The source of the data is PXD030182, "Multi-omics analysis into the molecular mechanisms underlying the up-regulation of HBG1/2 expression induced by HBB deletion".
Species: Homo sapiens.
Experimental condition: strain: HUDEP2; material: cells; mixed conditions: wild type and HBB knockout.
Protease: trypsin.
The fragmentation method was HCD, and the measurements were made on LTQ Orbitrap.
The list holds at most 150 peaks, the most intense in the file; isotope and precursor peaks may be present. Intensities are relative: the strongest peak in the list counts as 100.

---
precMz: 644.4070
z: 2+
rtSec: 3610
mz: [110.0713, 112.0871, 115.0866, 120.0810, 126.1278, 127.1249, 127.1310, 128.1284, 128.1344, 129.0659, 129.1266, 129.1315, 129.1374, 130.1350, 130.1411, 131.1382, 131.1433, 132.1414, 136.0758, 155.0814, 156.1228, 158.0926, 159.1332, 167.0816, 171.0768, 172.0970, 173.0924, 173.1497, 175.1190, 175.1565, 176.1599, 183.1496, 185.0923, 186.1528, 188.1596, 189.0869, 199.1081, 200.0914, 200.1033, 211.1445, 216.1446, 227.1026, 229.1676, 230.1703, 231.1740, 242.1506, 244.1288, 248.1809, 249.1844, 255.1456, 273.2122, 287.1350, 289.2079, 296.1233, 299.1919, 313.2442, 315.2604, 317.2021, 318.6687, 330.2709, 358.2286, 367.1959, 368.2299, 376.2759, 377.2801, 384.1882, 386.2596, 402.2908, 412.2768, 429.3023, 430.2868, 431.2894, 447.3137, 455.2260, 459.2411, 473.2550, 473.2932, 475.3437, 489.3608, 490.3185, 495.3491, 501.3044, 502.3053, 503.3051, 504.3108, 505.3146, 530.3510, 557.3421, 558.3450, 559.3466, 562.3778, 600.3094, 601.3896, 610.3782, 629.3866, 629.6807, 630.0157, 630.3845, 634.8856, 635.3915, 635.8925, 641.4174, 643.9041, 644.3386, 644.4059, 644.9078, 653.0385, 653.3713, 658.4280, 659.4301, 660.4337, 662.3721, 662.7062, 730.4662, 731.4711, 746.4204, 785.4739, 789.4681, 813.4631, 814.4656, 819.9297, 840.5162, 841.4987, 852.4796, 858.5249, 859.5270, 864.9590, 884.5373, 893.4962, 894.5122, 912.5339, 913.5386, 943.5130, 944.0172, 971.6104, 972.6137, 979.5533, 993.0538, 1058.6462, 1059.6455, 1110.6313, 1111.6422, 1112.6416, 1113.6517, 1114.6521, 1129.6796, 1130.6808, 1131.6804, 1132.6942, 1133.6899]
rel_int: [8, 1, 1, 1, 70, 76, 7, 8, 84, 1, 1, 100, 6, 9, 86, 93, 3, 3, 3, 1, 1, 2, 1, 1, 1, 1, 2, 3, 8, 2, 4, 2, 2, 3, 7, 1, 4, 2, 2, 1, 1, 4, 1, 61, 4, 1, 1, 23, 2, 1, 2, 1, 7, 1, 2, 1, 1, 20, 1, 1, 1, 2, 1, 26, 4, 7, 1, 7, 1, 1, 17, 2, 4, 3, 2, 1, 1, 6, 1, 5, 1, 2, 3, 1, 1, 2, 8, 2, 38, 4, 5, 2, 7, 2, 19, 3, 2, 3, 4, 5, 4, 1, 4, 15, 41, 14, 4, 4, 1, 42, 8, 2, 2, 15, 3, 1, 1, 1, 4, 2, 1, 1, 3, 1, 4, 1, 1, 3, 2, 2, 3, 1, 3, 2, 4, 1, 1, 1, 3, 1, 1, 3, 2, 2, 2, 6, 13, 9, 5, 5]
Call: (tmt)-SLQAPSVK(tmt) (99%)
PTMs: a TMT 6/10/11-plex tag on the N-terminus and a TMT 6/10/11-plex tag on K8; Precursor error: +2.4 ppm; Backbone bonds with an ion: 7 of 7; Protein: Kinetochore protein NDC80 homolog (NDC80, O14777); Neutral mass: 1286.799 Da
Fragment matches: 126.1278 tag reporter, 127.1249 tag reporter, 127.1310 tag reporter, 128.1284 tag reporter, 128.1344 tag reporter, 129.1266 tag reporter, 129.1315 tag reporter, 129.1374 tag reporter, 130.1350 tag reporter, 130.1411 tag reporter, 131.1382 tag reporter, 131.1433 tag reporter, 132.1414 tag reporter isotope, 167.0816 internal PS-H2O, 185.0923 internal PS, 200.1033 internal QA, 230.1703 tag ion, 231.1740 tag ion isotope, 242.1506 internal LQ, 289.2079 a1, 317.2021 b1, 376.2759 y1, 377.2801 y1 isotope, 384.1882 internal QAPS, 402.2908 a2, 412.2768 b2-H2O, 430.2868 b2, 431.2894 b2 isotope, 475.3437 y2, 530.3510 a3, 558.3450 b3, 559.3466 b3 isotope, 562.3778 y3, 601.3896 a4, 629.3866 b4, 630.3845 b4 isotope, 641.4174 y4-H2O, 644.4059 precursor++, 644.9078 precursor++ isotope, 659.4301 y4, 660.4337 y4 isotope, 730.4662 y5, 731.4711 y5 isotope, 785.4739 a6, 813.4631 b6, 814.4656 b6 isotope, 840.5162 y6-H2O, 841.4987 y6-NH3, 858.5249 y6, 859.5270 y6 isotope, 884.5373 a7, 912.5339 b7, 913.5386 b7 isotope, 971.6104 y7, 972.6137 y7 isotope